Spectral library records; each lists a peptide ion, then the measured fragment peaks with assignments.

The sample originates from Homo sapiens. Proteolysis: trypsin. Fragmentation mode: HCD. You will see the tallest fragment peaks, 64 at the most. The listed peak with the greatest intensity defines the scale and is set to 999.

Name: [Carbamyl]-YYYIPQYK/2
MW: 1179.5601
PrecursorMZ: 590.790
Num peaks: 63
110.072 49
115.087 16
119.050 29
120.081 108
129.103 84 y1-H2O
130.087 37 y1-NH3
131.071 35
133.086 523
136.076 999 imm(Y)
147.113 54 y1
155.082 11
157.097 11
159.092 41
175.097 13
175.120 24
177.113 149
179.082 443 a1
183.149 14 int. IP-CO
185.093 12
198.124 27 int. PQ-CO
201.124 32
204.135 11
207.077 285 b1
211.144 14 int. IP
226.119 181 int. PQ
229.119 28
230.150 34
235.120 15
248.161 11
249.160 47
258.145 14
285.136 13
292.165 14 y2-H2O
299.139 204 int. YY-CO
310.177 144 y2
327.135 102 int. YY
370.140 193 b2
389.183 81 int. PQY
400.161 13
401.166 23
416.214 28
419.226 40
421.210 33 y3-NH3
438.237 31 y3
448.224 11
454.976 24
490.198 25
500.250 28
517.280 15 y4-H2O
518.266 13 y4-NH3
533.206 23 b3
535.288 740 y4
605.303 11
606.311 15
648.375 119 y5
662.325 12
663.325 15
749.360 54
788.436 15
811.435 135 y6
885.483 13
954.486 14
974.503 62 y7
Assignment confidence: very strong, 99%